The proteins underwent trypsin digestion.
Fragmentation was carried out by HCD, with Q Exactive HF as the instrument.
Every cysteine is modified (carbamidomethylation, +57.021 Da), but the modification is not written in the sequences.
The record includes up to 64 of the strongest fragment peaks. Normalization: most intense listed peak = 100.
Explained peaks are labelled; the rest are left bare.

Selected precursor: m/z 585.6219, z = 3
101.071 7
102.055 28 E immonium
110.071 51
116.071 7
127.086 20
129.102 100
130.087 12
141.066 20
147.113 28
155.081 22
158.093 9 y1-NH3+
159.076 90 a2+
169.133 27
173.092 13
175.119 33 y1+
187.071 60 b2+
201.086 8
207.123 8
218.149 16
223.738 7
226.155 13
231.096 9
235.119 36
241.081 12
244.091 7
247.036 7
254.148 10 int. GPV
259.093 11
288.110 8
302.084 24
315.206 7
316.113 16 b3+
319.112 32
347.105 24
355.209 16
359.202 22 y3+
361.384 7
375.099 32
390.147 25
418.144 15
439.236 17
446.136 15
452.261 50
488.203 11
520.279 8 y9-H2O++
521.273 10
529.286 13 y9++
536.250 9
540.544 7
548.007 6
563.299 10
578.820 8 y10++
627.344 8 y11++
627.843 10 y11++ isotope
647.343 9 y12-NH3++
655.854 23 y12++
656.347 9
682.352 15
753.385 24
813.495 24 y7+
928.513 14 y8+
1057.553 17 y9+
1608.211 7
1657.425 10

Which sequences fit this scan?
DAEEGPVEDTKPKPSR
Probability: 99%

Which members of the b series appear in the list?
b2 and b3.

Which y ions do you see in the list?
y1, y3, y7, y8, y9, y10, y11 and y12.

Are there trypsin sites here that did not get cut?
There are none.